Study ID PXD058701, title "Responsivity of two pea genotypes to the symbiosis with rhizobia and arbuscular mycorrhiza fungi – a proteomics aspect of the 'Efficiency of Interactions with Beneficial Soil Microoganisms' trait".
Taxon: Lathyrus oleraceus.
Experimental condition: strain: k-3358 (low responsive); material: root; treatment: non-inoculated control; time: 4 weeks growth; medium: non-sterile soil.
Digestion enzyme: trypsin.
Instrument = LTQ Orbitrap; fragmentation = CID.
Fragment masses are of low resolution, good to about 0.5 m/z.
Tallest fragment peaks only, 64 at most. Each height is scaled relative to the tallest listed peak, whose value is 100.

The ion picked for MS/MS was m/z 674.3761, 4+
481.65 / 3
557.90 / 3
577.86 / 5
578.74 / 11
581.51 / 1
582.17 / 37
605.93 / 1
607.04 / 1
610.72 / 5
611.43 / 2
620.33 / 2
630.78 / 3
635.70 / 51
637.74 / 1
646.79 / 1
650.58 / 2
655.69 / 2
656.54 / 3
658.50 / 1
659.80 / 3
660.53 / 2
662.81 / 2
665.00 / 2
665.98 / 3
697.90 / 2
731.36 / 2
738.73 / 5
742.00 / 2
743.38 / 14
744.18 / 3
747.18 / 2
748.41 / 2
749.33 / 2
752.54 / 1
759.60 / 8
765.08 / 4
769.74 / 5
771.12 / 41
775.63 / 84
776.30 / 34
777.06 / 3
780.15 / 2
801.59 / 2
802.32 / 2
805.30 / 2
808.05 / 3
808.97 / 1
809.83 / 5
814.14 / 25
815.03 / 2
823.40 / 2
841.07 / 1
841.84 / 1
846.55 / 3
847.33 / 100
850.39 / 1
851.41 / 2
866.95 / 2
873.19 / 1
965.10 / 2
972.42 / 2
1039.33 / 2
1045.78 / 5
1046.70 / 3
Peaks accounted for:
* 620.33 = y6
* 759.60 = y14²⁺
* 1045.78 = y19²⁺
* 743.38 = y20³⁺ +H
* 775.63 = y21³⁺ +P
* 814.14 = y22³⁺ +D
* 578.74 = b16³⁺
Peptide call: GVVDPHFVVVKEALLETIKEASGEK
Confidence: 0.99
Mods: none
Explained intensity: 28%
Bonds covered: 7 of 24
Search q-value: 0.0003
Observed mass: 2693.475 Da
Residues whose order the peaks leave open: G1-V3, F7-K11, E12-E16, T17-K19, E20-K25